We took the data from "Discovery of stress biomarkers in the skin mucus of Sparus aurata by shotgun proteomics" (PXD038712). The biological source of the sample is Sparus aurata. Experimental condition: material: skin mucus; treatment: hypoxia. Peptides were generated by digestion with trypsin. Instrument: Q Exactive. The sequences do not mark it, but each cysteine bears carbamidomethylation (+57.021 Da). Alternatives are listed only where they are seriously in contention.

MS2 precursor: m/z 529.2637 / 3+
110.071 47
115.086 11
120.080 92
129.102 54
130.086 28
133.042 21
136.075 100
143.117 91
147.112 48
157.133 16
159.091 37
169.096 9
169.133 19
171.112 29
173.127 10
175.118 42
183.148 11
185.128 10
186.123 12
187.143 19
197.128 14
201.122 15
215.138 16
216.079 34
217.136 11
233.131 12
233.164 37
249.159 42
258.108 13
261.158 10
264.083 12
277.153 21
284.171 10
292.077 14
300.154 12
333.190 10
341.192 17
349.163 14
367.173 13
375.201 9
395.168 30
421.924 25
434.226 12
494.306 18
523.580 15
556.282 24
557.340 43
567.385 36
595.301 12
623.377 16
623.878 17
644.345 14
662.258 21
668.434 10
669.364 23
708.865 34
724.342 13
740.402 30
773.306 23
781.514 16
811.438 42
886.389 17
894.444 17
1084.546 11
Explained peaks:
129.102	y1-H2O
147.112	y1
110.071	imm(H)
811.438	y8
740.402	y7
130.086	y1-NH3
556.282	y5
669.364	y6
133.042	a1
662.258	b6
341.192	y3
292.077	b2
258.108	int DAA
264.083	a2
186.123	y2-H2O
300.154	int LDA
Putative peptide: CMLDAALAALNTHGK [confident, 99%]
Molecular formula: C66H112N20O21S2; Theoretical neutral mass: 1584.7752 Da; Precursor mass error: -3.8 ppm; Explained intensity: 27%; Backbone bonds with an ion: 8 of 14; Species: Sparus aurata; Stretches of unproven order: C1-M2, L3-A6, N11-T12, H13-G14